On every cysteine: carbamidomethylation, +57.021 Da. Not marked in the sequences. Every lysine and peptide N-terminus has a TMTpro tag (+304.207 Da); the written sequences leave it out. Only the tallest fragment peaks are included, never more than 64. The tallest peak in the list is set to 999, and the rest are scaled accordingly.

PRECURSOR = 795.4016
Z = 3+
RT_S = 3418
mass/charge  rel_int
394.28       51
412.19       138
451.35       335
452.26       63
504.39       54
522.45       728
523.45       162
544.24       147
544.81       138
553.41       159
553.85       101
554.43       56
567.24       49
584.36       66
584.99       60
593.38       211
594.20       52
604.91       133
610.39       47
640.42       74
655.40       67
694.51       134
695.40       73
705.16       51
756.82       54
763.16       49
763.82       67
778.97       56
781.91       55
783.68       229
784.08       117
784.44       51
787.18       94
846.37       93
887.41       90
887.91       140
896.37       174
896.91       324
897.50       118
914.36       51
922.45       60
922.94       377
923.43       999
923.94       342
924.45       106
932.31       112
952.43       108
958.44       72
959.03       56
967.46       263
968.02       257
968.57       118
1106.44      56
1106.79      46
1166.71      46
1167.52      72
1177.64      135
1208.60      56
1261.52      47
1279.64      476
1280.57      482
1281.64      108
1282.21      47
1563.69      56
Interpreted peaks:
451.35	y1+
522.45	y2+
593.38	y3+
694.51	y4+
553.41	y8++
922.45	b5+
1279.64	b8+
640.42	b8++
781.91	b11++
846.37	b12++
896.91	b13++
932.31	b14++
967.46	b15++
504.39	y2-H2O+
887.41	b13-H2O++
922.94	b14-H2O++
958.44	b15-H2O++
452.26	y1+ M+1
523.45	y2+ M+1
594.20	y3+ M+1
695.40	y4+ M+1
1280.57	b8+ M+1
Possible peptides:
- TEEEEEDLPDAQTAAK - 99%
Modifications: only the fixed ones
Theoretical neutral mass: 2383.1888 Da
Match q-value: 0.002
From protein: Regulator of G-protein signaling 10 (RGS10, O43665)
Residues: 158-173
Observed mass: 2383.183 Da
Stretches of unproven order: T1-E5, E6-L8, P9-A11

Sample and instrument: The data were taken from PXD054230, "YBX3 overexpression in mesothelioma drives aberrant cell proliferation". This sample is of Homo sapiens origin. Conditions of this sample: material: cultured cells; mixed conditions: mesothelioma patient-derived cell lines 7T, 8T, 13T and healthy primary control cells. Cleavage enzyme: trypsin. Spectra were recorded on Orbitrap Fusion Lumos using CID fragmentation. Fragments were measured at unit resolution, so match them within 0.5 m/z.